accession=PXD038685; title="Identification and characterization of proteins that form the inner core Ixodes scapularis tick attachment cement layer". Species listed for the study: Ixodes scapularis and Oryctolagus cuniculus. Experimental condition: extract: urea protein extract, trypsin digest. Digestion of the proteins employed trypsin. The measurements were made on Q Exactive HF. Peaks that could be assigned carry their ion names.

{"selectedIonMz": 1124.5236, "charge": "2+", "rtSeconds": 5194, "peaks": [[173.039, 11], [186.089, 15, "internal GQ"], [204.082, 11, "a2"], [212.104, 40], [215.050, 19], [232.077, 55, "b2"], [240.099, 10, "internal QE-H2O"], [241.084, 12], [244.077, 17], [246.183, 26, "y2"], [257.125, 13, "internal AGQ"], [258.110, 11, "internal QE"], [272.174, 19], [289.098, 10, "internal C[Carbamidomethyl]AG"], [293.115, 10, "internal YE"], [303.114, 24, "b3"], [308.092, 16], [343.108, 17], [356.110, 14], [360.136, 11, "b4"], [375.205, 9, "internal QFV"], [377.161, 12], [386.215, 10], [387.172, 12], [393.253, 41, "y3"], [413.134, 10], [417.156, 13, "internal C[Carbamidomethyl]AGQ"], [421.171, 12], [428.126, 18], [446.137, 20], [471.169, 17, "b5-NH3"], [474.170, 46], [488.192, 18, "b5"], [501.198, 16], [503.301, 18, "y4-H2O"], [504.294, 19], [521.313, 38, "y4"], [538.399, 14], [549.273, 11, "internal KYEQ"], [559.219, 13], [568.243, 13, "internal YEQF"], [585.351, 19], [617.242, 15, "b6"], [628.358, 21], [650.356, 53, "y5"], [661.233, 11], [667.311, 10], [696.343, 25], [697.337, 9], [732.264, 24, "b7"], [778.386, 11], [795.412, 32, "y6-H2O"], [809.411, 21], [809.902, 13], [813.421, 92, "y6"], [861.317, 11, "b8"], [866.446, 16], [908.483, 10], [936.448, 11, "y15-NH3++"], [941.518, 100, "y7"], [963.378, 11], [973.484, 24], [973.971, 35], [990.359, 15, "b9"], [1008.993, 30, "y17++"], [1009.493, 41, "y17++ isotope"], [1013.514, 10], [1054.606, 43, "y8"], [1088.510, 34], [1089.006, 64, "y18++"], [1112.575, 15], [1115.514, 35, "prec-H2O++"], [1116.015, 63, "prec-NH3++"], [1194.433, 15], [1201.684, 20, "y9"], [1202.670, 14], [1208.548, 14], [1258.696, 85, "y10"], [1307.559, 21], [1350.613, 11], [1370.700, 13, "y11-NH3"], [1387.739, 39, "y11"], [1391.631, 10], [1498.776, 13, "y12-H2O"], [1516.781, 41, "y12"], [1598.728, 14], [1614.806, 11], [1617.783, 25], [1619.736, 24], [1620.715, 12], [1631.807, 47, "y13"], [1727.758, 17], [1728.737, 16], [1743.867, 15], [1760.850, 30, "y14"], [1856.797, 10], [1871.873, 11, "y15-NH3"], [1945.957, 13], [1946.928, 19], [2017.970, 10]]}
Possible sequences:
  AC[Carbamidomethyl]AGQEDEEGFIKYEQFVK 99%
Molecular formula: C99H146N24O34S
Calculated mass: 2247.0154 Da
Precursor mass error: +7.7 ppm
Matched intensity: 58%
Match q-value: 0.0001
Neutral mass: 2247.033 Da
Order not fixed by the main ion series: V18-K19